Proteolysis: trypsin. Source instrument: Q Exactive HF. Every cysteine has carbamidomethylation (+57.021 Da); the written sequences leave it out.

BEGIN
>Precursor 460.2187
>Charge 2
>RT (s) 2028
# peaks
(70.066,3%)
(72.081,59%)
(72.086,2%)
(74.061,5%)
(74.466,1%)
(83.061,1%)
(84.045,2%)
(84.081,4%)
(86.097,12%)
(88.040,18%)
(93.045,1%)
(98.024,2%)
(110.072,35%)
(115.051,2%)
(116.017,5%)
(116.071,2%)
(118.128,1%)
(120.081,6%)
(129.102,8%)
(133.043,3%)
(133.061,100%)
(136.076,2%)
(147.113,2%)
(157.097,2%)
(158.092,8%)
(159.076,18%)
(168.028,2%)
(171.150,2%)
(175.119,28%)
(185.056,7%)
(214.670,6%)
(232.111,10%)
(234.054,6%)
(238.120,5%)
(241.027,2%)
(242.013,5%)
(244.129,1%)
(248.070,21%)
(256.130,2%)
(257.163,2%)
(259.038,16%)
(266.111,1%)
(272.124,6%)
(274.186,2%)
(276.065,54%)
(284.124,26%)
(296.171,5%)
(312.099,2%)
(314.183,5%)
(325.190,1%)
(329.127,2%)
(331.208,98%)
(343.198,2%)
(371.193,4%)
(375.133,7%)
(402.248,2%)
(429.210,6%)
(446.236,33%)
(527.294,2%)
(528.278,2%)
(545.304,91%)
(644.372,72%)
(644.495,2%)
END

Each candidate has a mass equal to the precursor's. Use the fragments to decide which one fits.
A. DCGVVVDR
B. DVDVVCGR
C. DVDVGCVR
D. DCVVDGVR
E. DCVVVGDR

D, sequence DCVVDGVR.

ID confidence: very high
Labelled peaks: [(331.208, "y3+"), (545.304, "y5+"), (644.372, "y6+"), (72.081, "imm(V)"), (276.065, "b2+"), (446.236, "y4+"), (175.119, "y1+"), (248.070, "a2+"), (88.040, "a1+"), (158.092, "y1-NH3+"), (129.102, "internal GV-CO"), (375.133, "b3+"), (272.124, "internal VDG"), (429.210, "y4-NH3+"), (314.183, "y3-NH3+"), (371.193, "internal VVDG"), (133.043, "imm(C(cam))"), (274.186, "y2+"), (527.294, "y5-H2O+"), (157.097, "internal GV"), (257.163, "y2-NH3+"), (528.278, "y5-NH3+")]